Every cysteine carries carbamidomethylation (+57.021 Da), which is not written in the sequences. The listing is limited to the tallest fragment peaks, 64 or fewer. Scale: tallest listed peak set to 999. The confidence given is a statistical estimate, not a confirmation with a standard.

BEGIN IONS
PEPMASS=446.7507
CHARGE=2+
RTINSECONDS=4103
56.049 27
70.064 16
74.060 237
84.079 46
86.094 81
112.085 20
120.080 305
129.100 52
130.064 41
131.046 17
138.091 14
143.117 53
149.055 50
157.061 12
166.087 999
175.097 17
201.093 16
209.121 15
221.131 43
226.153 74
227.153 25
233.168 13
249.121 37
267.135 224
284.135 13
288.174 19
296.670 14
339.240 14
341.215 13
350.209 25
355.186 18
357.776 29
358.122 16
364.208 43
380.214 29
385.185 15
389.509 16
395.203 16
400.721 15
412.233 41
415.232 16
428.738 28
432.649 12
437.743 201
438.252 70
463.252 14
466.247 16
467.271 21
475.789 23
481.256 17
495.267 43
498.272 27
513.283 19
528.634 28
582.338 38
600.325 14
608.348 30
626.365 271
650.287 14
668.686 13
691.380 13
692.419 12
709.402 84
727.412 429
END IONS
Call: KPWTLTF - 95%
Chemical formula: C45H65N9O10
Monoisotopic mass: 891.4854 Da
Cleavages seen: 5 of 6
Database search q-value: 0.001
Protein: Fructose-bisphosphate aldolase (L484_013808, W9QQH1)
Precursor neutral mass: 891.487 Da
Cleavage: one end was not made by the enzyme
What each peak is: 166.087 (y1), 727.412 (b6), 120.080 (F immonium), 626.365 (b5), 74.060 (T immonium), 267.135 (y2), 437.743 (parent-H2O^2+), 709.402 (b6-H2O), 86.094 (L/I immonium), 226.153 (b2), 84.079 (K-NH3 immonium), 364.208 (b6^2+), 495.267 (b4-H2O), 412.233 (b3), 249.121 (y2-H2O), 608.348 (b5-H2O), 380.214 (y3), 498.272 (int PWTL), 513.283 (b4), 70.064 (P immonium), 395.203 (b3-NH3), 385.185 (int PWT), 463.252 (y4-H2O)

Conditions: Sample from Morus alba. Sample conditions: material: suspension culture cells; extract: total protein, phenol extraction, tryptic digest; time: 24 h. Cleavage enzyme: trypsin. Instrument: 6550 iFunnel Q-TOF LC/MS, CID.